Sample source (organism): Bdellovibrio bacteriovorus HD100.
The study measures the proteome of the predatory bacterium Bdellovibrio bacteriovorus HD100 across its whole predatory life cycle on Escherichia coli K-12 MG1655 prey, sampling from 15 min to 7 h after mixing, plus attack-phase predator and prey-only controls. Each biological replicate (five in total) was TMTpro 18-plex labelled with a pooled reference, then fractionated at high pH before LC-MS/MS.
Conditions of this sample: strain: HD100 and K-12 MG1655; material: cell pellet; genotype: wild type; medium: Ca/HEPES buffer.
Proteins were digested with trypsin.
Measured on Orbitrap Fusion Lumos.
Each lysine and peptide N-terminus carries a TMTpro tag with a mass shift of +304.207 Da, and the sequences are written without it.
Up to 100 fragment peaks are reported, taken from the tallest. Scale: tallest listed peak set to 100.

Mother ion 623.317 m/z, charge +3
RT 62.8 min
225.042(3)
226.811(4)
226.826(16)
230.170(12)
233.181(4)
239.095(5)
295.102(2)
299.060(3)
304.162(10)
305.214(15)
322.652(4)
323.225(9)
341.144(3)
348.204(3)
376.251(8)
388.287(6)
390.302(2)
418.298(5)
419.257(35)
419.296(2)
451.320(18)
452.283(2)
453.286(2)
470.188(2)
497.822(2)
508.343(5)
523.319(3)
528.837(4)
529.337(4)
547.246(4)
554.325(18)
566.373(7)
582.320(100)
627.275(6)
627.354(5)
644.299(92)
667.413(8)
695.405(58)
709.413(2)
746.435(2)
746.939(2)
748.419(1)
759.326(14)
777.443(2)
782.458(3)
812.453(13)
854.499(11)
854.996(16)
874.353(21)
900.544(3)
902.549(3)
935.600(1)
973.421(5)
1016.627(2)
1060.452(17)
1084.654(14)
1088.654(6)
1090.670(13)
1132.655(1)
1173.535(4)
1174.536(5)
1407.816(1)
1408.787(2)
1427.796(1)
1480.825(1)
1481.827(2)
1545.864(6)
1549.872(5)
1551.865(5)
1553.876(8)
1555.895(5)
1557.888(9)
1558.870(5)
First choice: NYLISVDDPNEER
Probability correct: 99%
Competing matches: none in contention
Calculated mass: 1866.9284 Da; Matched intensity: 60%; Source protein: Phospholipase D family protein (Bd1516, Q6MMV7); Protein positions: 186-198; Taxon: Bdellovibrio bacteriovorus; Neutral mass: 1866.929 Da
Peak annotations:
304.162,y2
547.246,y4
644.299,y5
322.652,y5^2
759.326,y6
874.353,y7
973.421,y8
1060.452,y9
1173.535,y10
419.257,b1
582.320,b2
695.405,b3
627.275,y5-NH3
554.325,a2
667.413,a3
341.144,internal PNE
470.188,internal PNEE
305.214,intact tag
1174.536,y10 13C